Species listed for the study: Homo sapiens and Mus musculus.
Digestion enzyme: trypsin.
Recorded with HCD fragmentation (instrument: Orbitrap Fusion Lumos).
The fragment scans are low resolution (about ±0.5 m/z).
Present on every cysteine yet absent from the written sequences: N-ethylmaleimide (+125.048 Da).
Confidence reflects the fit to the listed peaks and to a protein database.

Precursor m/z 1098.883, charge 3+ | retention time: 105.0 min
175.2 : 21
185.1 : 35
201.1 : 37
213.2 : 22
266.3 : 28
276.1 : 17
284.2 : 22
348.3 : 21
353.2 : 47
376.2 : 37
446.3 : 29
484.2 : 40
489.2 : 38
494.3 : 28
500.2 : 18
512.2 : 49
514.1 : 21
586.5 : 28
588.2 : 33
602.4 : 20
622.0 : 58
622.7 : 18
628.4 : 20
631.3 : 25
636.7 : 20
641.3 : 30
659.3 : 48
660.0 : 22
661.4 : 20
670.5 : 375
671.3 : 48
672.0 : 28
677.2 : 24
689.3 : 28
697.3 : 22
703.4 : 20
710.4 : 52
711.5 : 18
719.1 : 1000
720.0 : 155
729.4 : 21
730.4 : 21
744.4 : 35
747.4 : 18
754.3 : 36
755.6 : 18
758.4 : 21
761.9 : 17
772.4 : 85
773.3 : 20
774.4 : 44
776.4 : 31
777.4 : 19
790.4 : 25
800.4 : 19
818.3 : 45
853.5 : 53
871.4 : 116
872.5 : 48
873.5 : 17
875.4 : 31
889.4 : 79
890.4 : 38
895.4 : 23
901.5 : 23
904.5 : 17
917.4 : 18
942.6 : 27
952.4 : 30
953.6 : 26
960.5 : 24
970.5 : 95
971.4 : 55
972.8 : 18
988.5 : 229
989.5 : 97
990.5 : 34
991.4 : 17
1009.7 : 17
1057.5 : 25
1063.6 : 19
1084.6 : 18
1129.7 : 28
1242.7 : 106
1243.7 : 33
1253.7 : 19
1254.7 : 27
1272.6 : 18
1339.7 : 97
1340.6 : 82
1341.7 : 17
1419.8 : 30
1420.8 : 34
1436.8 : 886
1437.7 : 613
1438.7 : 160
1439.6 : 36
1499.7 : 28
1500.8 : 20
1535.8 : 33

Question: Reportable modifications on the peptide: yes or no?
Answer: None to report.

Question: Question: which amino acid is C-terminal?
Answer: Arginine (R).

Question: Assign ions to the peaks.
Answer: 175.2 -> y1 | 185.1 -> a2 | 213.2 -> b2 | 446.3 -> y4 | 622.0 -> y11++ | 670.5 -> y12++ | 703.4 -> y6 | 719.1 -> y13++ | 729.4 -> b8-H2O | 747.4 -> b8 | 774.4 -> y7 | 790.4 -> a9 | 818.3 -> b9 | 871.4 -> b10-H2O or b17-H2O++ | 889.4 -> b10 | 890.4 -> b10 isotope | 960.5 -> a11 | 970.5 -> b11-H2O | 971.4 -> b11-H2O isotope | 988.5 -> b11 | 989.5 -> b11 isotope | 1057.5 -> a12 | 1242.7 -> y11 | 1339.7 -> y12 | 1340.6 -> y12 isotope | 1436.8 -> y13 | 1437.7 -> y13 isotope | 1499.7 -> b15 | 1500.8 -> b15 isotope | 1535.8 -> y14

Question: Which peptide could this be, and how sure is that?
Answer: VLSSSGSEAAVPSVCFLVPPPNQEAQEAVTR, 0.99

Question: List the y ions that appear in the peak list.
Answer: y1, y4, y6, y7, y11, y12, y13 and y14.

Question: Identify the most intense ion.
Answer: m/z 719.1, ion y13++, the last 13 residues (PPPNQEAQEAVTR), charge 2+.

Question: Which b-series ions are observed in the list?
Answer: b2, b8, b9, b10, b11 and b15.

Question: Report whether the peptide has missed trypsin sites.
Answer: Missed cleavages: none.